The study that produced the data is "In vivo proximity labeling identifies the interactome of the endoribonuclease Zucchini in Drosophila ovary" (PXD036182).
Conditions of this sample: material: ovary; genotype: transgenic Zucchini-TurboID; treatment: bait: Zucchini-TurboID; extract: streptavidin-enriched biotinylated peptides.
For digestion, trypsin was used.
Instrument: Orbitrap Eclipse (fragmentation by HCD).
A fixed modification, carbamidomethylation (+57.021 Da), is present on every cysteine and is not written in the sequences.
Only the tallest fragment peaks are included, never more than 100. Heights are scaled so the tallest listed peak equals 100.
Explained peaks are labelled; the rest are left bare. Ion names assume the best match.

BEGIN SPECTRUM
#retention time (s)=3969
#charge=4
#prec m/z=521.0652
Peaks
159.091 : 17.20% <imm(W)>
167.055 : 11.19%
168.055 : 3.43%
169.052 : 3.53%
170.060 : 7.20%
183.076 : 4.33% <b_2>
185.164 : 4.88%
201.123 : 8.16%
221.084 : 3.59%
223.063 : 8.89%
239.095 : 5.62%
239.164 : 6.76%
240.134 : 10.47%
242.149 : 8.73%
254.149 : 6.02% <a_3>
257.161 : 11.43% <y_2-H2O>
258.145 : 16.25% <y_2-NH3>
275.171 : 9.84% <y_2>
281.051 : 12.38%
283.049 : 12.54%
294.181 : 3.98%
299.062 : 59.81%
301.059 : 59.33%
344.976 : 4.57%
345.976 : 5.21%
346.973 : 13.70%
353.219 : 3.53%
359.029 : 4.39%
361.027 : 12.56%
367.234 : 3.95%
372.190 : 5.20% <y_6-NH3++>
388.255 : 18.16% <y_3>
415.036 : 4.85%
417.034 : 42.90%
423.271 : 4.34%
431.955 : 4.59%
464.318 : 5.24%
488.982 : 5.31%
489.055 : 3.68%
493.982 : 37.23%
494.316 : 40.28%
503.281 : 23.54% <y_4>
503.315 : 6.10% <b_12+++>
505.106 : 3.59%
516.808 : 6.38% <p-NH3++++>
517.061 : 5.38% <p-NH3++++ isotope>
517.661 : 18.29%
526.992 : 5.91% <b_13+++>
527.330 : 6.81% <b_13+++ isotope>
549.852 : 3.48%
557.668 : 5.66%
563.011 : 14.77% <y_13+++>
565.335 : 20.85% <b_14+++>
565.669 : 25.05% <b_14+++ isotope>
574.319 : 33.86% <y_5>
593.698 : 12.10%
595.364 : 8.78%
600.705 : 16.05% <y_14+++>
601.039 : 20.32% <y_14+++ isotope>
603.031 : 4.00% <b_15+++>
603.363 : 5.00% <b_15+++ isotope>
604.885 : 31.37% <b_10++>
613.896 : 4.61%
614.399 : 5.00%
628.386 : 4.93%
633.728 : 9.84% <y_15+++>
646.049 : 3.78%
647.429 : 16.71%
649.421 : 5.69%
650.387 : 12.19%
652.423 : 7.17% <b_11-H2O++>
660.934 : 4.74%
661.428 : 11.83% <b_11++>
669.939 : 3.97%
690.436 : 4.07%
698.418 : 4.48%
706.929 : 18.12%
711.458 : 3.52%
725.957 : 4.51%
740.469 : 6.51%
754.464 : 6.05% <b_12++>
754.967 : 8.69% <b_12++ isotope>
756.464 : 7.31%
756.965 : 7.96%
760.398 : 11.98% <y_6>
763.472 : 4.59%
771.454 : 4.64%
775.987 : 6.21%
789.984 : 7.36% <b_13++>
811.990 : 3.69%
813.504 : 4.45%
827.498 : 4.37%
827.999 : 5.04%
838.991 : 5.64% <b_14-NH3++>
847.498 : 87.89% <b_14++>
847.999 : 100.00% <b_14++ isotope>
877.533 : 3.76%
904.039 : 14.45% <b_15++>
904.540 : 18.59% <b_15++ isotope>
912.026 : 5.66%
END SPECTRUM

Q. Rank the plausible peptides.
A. [-17.0265]-QAVIFLRRLKIWADIQK [99%]